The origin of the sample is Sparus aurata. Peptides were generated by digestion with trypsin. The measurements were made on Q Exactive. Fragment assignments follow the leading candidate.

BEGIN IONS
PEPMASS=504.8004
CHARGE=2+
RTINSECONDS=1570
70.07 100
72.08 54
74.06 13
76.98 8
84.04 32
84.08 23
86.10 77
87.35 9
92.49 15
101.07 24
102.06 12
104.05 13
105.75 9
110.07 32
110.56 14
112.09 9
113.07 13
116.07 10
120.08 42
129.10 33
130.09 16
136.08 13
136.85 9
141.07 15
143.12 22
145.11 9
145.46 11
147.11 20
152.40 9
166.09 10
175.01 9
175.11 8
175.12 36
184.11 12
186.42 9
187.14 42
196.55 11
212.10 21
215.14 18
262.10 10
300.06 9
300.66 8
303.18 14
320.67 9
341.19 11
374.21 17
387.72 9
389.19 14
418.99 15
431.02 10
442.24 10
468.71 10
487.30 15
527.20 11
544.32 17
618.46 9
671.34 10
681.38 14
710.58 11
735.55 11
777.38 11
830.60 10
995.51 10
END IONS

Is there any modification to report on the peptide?
No modification to report.

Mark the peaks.
mz,ion
175.12,y(1)
303.18,y(2)
544.32,y(4)
681.38,y(5)
341.19,y(5)^2+
215.14,b(2)
74.06,a(1)
187.14,a(2)
84.04,immonium Q-NH3
86.10,immonium L/I
101.07,immonium Q
110.07,immonium H
112.09,immonium R-NH3

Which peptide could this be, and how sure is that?
TILHIQQR
P(correct): 0.98

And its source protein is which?
Galactokinase (galk1, A0A671VEI1), residues 364 to 371.

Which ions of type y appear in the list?
y1, y2, y4 and y5.